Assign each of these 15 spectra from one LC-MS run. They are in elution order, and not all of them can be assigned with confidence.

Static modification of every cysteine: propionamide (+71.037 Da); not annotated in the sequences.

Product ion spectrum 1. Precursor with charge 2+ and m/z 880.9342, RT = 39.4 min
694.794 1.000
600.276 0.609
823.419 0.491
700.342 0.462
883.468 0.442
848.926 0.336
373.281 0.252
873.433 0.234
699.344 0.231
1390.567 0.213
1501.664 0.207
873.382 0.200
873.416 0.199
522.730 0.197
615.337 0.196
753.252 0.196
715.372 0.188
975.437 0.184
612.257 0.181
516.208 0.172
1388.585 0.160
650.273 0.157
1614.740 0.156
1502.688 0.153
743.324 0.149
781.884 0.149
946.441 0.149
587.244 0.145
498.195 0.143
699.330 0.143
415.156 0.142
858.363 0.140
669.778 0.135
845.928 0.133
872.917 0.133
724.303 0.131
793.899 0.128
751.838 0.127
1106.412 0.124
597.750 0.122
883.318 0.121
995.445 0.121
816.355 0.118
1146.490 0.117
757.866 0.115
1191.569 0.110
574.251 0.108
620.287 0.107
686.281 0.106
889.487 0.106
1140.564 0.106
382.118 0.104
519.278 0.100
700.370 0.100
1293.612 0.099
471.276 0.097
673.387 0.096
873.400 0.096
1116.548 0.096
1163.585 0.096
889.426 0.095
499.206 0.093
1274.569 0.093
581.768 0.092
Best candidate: DRVNDVCTNGQDLIK (secure)
Precursor error: +0.9 ppm
Matched intensity: 33%
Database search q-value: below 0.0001
Neutral mass: 1759.854 Da
Annotated peaks:
b12++: 694.794
b5: 600.276
y14++: 823.419
y3: 373.281
b6: 699.344
b13: 1501.664
b7: 873.382
b12: 1388.585
b14: 1614.740
int NGQD: 415.156
b12-NH3++: 686.281
y4-NH3: 471.276
y6: 673.387

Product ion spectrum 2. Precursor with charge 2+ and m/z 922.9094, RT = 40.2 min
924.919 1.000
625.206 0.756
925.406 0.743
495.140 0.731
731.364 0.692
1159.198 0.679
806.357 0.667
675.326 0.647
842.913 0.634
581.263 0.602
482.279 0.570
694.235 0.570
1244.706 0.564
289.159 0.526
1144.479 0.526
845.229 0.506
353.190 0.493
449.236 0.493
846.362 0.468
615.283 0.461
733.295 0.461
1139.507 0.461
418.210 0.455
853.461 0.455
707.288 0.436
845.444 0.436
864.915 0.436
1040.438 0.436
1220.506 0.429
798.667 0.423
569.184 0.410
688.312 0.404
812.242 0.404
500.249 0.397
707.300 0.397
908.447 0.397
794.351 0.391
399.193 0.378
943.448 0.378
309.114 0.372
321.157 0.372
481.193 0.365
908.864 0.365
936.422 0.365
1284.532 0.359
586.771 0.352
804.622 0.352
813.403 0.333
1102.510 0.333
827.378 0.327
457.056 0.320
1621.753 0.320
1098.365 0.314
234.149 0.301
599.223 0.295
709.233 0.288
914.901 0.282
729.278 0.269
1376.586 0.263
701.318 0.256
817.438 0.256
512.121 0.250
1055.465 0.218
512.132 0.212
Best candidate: HQYNYVDAVCYENR (probable)
Precursor error: +5.1 ppm
Matched intensity: 10%
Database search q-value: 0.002
Neutral mass: 1843.804 Da
Annotated peaks:
y7: 925.406
y4: 581.263
y2: 289.159
y9: 1139.507
y8: 1040.438

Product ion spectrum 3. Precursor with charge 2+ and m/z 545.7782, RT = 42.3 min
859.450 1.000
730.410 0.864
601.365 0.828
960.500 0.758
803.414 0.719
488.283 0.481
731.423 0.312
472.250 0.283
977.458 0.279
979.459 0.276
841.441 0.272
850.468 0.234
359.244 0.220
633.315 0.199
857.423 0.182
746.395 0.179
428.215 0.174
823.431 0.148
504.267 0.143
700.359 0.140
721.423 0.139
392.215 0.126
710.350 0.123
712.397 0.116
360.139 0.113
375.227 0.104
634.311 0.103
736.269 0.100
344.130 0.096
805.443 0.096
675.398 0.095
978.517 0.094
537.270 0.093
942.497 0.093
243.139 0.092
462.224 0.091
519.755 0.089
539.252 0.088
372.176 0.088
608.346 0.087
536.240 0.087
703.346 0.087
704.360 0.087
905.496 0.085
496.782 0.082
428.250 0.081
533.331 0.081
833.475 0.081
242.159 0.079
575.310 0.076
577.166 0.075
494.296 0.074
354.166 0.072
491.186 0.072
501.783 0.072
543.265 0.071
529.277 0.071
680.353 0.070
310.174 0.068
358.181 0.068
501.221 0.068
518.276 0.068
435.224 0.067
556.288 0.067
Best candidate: ICGLEEDLK (probable)
Precursor error: +3.9 ppm
Matched intensity: 15%
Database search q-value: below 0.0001
Neutral mass: 1089.542 Da
Annotated peaks:
y7: 803.414
y8: 977.458
y5: 633.315
y6: 746.395
y4: 504.267
y3: 375.227
parent-NH3++: 537.270

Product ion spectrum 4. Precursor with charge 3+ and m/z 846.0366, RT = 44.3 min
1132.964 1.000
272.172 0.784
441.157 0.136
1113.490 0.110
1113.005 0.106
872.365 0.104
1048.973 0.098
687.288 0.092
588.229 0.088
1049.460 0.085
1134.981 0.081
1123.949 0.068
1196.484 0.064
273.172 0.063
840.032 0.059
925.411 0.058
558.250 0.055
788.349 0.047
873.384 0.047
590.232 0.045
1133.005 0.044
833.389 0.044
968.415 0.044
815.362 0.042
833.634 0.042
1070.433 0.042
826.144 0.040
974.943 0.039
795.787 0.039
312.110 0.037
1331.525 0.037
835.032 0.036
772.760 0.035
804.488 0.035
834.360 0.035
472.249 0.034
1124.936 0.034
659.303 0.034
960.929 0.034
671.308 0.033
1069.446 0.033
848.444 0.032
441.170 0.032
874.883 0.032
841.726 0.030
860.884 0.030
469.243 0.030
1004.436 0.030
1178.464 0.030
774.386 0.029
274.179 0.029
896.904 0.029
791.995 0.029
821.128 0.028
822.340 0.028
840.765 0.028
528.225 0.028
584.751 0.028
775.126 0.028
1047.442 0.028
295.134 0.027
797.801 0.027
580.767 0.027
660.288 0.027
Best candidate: CHEFVTFSCPGADKGPDTDDPR (probable)
Precursor error: +3.3 ppm
Matched intensity: 63%
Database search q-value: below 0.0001
Neutral mass: 2535.088 Da
Annotated peaks:
b20++: 1132.964
y2: 272.172
b3: 441.157
y20++: 1113.005
y8: 872.365
b5: 687.288
b4: 588.229
b20-H2O++: 1123.949
b9: 1196.484
parent-H2O+++: 840.032
y17++: 925.411
y10++: 558.250
b6: 788.349
y7: 815.362
y18++: 974.943
b2: 312.110
a5: 659.303
y16++: 874.883
int PGADK: 469.243
b8-H2O: 1004.436
b9-H2O: 1178.464

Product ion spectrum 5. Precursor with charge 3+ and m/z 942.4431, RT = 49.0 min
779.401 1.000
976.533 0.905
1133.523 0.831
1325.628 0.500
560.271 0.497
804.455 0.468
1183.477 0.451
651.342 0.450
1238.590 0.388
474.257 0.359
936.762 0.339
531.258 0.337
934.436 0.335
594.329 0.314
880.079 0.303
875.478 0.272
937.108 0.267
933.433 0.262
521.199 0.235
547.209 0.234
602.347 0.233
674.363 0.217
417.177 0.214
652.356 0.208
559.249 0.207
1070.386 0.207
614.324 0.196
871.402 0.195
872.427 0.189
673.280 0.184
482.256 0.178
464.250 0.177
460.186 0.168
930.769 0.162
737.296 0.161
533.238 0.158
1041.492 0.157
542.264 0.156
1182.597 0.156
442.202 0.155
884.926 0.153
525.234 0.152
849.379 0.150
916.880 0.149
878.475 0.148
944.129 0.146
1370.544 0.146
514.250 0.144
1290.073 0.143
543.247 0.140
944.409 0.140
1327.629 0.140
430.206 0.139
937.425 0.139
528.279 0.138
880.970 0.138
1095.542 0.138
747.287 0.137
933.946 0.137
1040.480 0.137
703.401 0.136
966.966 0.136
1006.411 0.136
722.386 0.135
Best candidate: TSTGNVWM(+15.99)THEEMESLTATTKPETK (uncertain); TSTGNVWMTHEEM(+15.99)ESLTATTKPETK (outside chance)
Neutral mass: 2824.307 Da
Annotated peaks (best match):
y9: 976.533
y19++: 1133.523
b6: 560.271
y7: 804.455
y4: 474.257
parent-NH3+++: 936.762
y8: 875.478
y5: 602.347
b6-H2O: 542.264
b16-NH3++: 916.880
b6-NH3: 543.247
y18++: 1040.480
y6: 703.401
y17++: 966.966

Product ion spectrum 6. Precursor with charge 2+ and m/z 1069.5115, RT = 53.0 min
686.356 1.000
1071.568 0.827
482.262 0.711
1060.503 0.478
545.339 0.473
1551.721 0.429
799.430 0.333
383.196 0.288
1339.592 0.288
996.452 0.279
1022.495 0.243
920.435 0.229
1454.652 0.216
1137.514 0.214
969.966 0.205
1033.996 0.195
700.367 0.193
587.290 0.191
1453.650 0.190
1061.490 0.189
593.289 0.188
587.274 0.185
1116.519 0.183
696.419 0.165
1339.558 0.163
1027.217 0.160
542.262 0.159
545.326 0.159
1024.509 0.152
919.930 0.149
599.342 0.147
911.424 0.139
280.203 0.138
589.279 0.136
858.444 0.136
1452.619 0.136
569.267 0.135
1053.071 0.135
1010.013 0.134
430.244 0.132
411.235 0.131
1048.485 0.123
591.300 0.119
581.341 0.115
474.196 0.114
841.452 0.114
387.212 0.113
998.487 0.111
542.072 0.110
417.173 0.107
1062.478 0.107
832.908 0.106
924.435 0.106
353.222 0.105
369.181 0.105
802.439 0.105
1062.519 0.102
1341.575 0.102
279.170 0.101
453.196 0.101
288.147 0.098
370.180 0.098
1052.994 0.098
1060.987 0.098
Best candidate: EAVCIVLSDDTCSDEKIR (probable)
Precursor error: +2.5 ppm
Matched intensity: 39%
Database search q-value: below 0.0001
Neutral mass: 2137.008 Da
Annotated peaks:
b6: 686.356
parent-H2O++: 1060.503
y4: 545.339
y13: 1551.721
b7: 799.430
y11: 1339.592
y8: 1022.495
y15++ isotope: 920.435
y9: 1137.514
b5: 587.290
parent-NH3++ isotope: 1061.490
b10: 1116.519
y15++: 919.930
y15-NH3++: 911.424
y9++: 569.267
b4: 474.196
y14++: 832.908
parent-NH3++: 1060.987

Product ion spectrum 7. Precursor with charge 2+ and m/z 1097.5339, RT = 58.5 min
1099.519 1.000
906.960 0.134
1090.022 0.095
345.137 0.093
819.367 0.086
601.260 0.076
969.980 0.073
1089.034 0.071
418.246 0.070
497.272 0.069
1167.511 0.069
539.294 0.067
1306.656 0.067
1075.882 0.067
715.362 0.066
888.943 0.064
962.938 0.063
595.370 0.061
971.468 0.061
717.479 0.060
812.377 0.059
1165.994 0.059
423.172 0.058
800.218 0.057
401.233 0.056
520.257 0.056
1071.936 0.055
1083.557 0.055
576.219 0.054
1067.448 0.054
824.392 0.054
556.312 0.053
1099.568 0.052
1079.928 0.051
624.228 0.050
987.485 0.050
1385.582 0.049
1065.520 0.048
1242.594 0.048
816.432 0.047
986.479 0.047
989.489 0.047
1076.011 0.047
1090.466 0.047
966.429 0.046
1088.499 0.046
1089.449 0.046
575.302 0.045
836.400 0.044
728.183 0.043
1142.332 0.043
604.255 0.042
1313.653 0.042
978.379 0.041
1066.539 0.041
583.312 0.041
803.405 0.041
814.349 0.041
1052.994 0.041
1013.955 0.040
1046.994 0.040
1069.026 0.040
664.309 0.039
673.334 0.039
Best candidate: KACNDATLVQITSNMDSVGR (probable)
Precursor error: +0.7 ppm
Matched intensity: 8%
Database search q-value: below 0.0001
Neutral mass: 2193.053 Da
Annotated peaks:
parent-NH3++: 1089.034
y4: 418.246
y12: 1306.656
b9: 987.485
y9: 966.429
y6: 664.309

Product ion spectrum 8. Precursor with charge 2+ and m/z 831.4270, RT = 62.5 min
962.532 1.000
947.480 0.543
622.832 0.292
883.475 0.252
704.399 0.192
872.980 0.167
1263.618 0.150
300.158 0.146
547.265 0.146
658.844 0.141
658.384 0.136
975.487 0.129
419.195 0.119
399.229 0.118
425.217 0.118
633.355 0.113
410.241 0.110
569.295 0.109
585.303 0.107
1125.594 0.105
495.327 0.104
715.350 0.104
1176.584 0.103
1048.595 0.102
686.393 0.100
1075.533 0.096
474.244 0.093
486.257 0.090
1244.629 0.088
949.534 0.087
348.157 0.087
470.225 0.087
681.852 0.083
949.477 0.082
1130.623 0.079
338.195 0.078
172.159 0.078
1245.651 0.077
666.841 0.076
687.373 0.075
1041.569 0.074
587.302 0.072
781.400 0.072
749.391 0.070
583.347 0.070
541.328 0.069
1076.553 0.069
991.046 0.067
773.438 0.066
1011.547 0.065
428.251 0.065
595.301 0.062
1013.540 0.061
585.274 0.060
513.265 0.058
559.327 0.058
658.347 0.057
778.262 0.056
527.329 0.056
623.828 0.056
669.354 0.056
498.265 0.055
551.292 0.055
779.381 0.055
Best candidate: DAIVSTQPAMM(+15.99)VNLR (uncertain); DAIVSTQPAM(+15.99)MVNLR (uncertain)
Neutral mass: 1660.839 Da
Annotated peaks (best match):
y8: 947.480
y11: 1263.618
b3: 300.158
b4: 399.229
b6-H2O: 569.295
b7: 715.350
y10: 1176.584
y9: 1075.533
y8++: 474.244
b5: 486.257
y12++: 681.852
b6: 587.302
y9-CH4SO: 1011.547
y6: 779.381

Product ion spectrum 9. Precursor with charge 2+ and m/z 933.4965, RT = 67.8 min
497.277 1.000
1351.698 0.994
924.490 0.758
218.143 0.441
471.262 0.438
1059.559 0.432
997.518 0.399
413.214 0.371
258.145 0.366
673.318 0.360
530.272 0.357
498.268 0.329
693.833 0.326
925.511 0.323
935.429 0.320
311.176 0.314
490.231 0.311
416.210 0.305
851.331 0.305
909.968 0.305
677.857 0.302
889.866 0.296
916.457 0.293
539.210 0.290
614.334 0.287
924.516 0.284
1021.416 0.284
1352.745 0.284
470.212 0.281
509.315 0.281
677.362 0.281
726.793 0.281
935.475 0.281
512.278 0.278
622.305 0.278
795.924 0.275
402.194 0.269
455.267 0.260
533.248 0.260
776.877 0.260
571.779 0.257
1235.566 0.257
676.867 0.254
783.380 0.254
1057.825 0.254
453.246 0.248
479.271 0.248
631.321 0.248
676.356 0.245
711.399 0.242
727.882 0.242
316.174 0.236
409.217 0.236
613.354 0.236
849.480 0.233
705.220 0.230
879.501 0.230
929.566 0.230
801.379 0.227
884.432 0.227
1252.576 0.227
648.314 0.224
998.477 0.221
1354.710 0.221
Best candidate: VGTVGTPVGTITLSCAYR (probable)
Precursor error: +3.6 ppm
Matched intensity: 25%
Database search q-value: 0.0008
Neutral mass: 1864.978 Da
Annotated peaks:
b6-H2O: 497.277
y12: 1351.698
parent-H2O++: 924.490
y8: 997.518
b3: 258.145
y15-H2O++: 795.924
y6: 783.380
y12++: 676.356
b8: 711.399
y3: 409.217
y7: 884.432

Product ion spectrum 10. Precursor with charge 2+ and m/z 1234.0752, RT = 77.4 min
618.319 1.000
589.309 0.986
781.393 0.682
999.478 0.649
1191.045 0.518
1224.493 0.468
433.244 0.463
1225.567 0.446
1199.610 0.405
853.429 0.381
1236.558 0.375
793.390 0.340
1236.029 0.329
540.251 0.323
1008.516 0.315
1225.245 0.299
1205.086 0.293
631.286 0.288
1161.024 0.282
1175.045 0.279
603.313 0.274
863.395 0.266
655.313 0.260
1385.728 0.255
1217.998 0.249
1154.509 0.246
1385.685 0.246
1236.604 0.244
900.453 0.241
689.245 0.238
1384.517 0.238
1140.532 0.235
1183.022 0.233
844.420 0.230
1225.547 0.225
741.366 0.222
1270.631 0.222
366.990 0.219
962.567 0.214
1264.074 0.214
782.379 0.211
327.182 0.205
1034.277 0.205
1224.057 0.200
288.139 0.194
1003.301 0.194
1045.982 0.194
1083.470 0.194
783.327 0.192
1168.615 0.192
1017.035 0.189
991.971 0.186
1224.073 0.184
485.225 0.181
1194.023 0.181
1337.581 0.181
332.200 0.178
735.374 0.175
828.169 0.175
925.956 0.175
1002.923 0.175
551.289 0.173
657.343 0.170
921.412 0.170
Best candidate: LIEGCFEGYNATVFAYGQTGAGK (probable)
Precursor error: -6.8 ppm
Matched intensity: 24%
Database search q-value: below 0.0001
Neutral mass: 2466.136 Da
Annotated peaks:
y7: 618.319
y8: 781.393
y10: 999.478
y5: 433.244
parent-NH3++: 1225.567
y12: 1199.610
b7: 863.395
y13: 1270.631
b9: 1083.470

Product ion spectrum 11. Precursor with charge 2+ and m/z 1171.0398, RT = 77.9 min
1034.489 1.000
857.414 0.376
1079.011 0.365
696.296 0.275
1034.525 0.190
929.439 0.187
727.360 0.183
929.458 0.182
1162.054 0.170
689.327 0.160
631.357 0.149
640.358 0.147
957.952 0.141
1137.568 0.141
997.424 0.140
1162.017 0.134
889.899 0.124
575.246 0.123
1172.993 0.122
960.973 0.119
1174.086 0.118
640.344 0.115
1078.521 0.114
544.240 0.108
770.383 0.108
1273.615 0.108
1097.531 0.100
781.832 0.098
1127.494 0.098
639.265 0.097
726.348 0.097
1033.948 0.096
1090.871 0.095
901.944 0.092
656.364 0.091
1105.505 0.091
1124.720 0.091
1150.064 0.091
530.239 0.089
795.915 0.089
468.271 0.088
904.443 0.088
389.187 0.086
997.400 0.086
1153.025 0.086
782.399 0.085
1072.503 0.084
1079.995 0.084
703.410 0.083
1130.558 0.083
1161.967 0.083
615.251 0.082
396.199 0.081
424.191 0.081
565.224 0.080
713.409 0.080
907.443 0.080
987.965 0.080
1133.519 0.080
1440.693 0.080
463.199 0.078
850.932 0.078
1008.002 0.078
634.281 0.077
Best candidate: DASPGGPGGPGFASTDISMYTLSR (probable)
Precursor error: -1.8 ppm
Matched intensity: 27%
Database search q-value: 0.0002
Neutral mass: 2340.065 Da
Annotated peaks:
y21++: 1034.489
y7: 857.414
b9: 696.296
parent-H2O++: 1162.054
b12: 997.424
y6: 770.383
y11: 1273.615
b8: 639.265

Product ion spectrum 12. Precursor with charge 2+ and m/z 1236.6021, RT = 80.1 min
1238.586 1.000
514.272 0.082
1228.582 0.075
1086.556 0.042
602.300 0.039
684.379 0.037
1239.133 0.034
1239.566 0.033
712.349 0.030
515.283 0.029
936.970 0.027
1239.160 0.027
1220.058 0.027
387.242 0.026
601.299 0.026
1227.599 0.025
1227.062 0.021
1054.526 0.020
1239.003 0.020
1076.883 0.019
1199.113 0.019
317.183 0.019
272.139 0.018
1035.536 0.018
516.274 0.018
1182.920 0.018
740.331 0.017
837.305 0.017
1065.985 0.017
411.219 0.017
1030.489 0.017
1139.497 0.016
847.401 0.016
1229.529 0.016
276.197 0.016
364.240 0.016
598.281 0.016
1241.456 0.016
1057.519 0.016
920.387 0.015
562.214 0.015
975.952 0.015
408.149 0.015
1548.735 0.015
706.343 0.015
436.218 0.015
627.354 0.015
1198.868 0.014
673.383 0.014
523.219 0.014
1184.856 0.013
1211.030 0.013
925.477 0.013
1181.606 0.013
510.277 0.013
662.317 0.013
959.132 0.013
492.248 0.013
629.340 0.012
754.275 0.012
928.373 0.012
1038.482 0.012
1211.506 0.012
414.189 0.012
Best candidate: FPAVGEPNIQQYAQNMGLPQNR (probable)
Precursor error: -4.8 ppm
Matched intensity: 11%
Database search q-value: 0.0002
Neutral mass: 2471.190 Da
Annotated peaks:
y4: 514.272
y6: 684.379
b6: 601.299
parent-H2O++: 1227.599
y2-NH3: 272.139
b10-H2O: 1035.536
y9: 1057.519
y5: 627.354
b9: 925.477
b11: 1181.606

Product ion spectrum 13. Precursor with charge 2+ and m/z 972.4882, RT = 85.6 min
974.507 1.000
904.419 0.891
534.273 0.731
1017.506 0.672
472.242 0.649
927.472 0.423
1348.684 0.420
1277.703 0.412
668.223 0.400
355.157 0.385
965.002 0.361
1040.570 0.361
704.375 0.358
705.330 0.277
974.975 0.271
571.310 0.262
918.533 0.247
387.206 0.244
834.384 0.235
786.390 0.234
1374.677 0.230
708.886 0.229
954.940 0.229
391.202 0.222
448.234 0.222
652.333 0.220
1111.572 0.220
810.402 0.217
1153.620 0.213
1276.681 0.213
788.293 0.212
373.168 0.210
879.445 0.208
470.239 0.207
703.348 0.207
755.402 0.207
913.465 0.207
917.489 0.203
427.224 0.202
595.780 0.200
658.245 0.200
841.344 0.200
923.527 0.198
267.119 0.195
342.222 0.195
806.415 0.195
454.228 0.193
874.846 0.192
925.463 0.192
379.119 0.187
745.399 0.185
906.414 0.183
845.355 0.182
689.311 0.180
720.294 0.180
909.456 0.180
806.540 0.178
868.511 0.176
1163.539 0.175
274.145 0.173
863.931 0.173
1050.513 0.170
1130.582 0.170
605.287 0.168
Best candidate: EATAVVDQILAQEENWK (probable)
Precursor error: -0.9 ppm
Matched intensity: 29%
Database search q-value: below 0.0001
Neutral mass: 1942.962 Da
Annotated peaks:
y7: 904.419
y8: 1017.506
b5: 472.242
b9: 927.472
b4-H2O: 355.157
b10: 1040.570
y5: 705.330
b6: 571.310
b4: 373.168
b5-H2O: 454.228
b9-H2O: 909.456
a3: 274.145
y15-NH3++: 863.931
y9: 1130.582

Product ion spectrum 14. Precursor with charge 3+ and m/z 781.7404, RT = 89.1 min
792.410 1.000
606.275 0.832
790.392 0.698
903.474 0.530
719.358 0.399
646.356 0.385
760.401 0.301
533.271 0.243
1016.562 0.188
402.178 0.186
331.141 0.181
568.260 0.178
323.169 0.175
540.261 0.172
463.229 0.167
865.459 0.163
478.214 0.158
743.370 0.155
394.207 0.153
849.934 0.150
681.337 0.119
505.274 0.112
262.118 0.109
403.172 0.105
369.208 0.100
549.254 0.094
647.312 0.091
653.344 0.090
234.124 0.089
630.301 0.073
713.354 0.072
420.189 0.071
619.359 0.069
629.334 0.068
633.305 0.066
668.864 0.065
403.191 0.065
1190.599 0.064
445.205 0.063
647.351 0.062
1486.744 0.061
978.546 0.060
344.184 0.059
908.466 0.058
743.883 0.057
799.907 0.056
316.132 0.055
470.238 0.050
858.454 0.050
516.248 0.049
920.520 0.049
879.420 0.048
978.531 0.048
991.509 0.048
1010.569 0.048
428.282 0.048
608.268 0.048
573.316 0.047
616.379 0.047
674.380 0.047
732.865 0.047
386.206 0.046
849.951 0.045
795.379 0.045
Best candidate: NFSAIINPPQACILAIGASEDK (secure)
Precursor error: +2.3 ppm
Matched intensity: 70%
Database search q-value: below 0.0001
Neutral mass: 2342.199 Da
Annotated peaks:
y15++: 792.410
y6: 606.275
y8: 790.392
y9: 903.474
y7: 719.358
b6: 646.356
b7: 760.401
b5: 533.271
y10: 1016.562
b4-H2O: 402.178
b3-H2O: 331.141
int PPQ: 323.169
y4: 478.214
b7-NH3: 743.370
int PPQA: 394.207
int PPQACI: 681.337
a5: 505.274
b2: 262.118
y5: 549.254
a2: 234.124
b4: 420.189
b6-NH3: 629.334
y11: 1190.599
y14: 1486.744
y14++: 743.883
b5-NH3: 516.248

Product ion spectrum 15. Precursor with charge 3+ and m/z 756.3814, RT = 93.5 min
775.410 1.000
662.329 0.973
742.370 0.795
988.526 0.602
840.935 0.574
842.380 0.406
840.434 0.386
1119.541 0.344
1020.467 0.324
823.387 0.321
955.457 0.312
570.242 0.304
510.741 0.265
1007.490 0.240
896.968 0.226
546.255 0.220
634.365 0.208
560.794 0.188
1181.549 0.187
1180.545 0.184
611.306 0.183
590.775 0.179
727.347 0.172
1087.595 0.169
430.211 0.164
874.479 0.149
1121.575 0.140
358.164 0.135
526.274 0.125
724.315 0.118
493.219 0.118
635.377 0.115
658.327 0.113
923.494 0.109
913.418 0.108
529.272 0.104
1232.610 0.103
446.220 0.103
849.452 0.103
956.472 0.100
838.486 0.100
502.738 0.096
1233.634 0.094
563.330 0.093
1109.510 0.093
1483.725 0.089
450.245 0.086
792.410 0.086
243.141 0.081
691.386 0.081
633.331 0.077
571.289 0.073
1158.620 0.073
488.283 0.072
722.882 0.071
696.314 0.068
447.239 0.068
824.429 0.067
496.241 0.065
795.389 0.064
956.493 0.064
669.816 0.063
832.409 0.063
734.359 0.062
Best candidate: LEDPDPGVQSAAVNVICELAR (secure)
Precursor error: -1.8 ppm
Matched intensity: 45%
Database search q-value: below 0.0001
Neutral mass: 2266.122 Da
Annotated peaks:
y6: 775.410
y5: 662.329
y8: 988.526
y16-NH3++: 840.935
b10-H2O: 1020.467
b8: 823.387
b5: 570.242
b12 isotope: 1181.549
b12: 1180.545
y9: 1087.595
y7: 874.479
b3: 358.164
b7: 724.315
y16++: 849.452
b11: 1109.510
y15-NH3++: 792.410
y10: 1158.620
y4: 488.283
y13++: 722.882
a8: 795.389
Likely co-fragmented peptide: HIAQLAGNSDLILPVPAFNVINGGSHAGNK [z=4] - b4 450.245, y5 526.274, b5 563.330, b6 634.365, b7 691.386, y8 727.347, b10 1007.490

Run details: Sample organism: Homo sapiens. Conditions of this sample: material: cerebral cortex; clinical group: chronic traumatic encephalopathy; extract: sarkosyl-insoluble fraction. Protein digestion was performed with trypsin. Source instrument: timsTOF Pro.